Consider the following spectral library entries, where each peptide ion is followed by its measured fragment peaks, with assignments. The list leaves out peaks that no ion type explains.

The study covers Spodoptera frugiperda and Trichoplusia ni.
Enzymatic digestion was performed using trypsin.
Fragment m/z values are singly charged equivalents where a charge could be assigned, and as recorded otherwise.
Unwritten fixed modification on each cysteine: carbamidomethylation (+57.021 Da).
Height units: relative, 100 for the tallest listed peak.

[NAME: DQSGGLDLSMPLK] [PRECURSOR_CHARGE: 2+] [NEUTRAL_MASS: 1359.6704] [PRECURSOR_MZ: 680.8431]
147.1130	14 "y1";
183.1491	5 "internal-PL-CO";
202.0823	3 "internal-SGG";
211.1438	6 "internal-PL";
216.0972	7 "a2";
226.0824	9 "b2-H2O";
227.0662	18 "b2-NH3";
244.0931	42 "b2";
260.1965	4 "y2";
313.1137	6 "b3-H2O";
331.1234	6 "b3";
357.2497	63 "y3";
488.2897	11 "y4";
507.2657	11 "y10-NH3++";
575.3243	12 "y5";
688.4086	14 "y6";
803.4358	34 "y7";
916.5120	9 "y8";
973.5410	22 "y9";
1030.5616	49 "y10";
1099.5861	4 "y11-H2O";
1117.5909	100 "y11"
//
Est. probability: 0.99

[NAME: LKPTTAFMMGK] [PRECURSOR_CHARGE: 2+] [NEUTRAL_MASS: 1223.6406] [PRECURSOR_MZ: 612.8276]
129.1025	79 "y1-H2O";
204.1338	4 "y2";
242.1869	10 "b2";
335.1747	5 "y3";
466.2101	3 "y4";
492.2378	17 "y9++";
556.2852	3 "y10++";
684.3246	5 "y6";
785.3687	11 "y7";
886.4149	13 "y8";
983.4733	100 "y9"
//
Est. probability: 0.99